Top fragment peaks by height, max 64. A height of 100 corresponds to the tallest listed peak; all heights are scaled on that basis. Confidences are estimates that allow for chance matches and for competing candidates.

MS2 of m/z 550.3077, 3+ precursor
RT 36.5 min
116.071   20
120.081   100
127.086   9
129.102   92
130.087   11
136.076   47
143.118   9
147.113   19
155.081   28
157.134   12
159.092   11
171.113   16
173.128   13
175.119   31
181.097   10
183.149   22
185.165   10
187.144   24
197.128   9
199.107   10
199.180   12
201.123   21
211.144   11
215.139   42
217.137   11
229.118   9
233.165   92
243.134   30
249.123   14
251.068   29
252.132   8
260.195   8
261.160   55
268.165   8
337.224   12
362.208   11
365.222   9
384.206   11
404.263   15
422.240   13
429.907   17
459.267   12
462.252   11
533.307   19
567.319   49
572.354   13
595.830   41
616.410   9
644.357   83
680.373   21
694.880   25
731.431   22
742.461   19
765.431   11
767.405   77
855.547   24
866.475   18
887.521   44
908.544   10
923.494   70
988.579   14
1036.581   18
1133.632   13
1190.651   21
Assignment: LFTPGPLGVSFETKR
Assignment confidence: confident, 99%
Mods: none
Formula: C77H121N19O21
Monoisotopic mass: 1647.8984 Da
Mass error: +1.7 ppm
Explained intensity: 61%
Observed mass: 1647.901 Da
Peak labels: y1 175.119, y3 404.263, y4 533.307, y5 680.373, y6 767.405, y6^2+ 384.206, y7 866.475, y8 923.494, y8^2+ 462.252, y9 1036.581, y10 1133.632, y10^2+ 567.319, y11 1190.651, y11^2+ 595.830, y12^2+ 644.357, y12^3+ 429.907, y13^2+ 694.880, b2 261.160, b3 362.208, b8-18 765.431, a2 233.165, PG-28 internal 127.086, LG-28 internal 143.118, PG internal 155.081, LG internal 171.113, TP-18 internal 181.097, PL-28 internal 183.149, TP internal 199.107, PL internal 211.144, FT internal 249.123, PGP internal 252.132, GPL internal 268.165, PGPLG internal 422.240, immonium F 120.081

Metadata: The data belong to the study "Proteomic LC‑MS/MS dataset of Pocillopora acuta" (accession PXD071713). Sample species: Pocillopora acuta. Cleavage enzyme: trypsin. MS2 spectra: HCD, acquired on Q Exactive HF.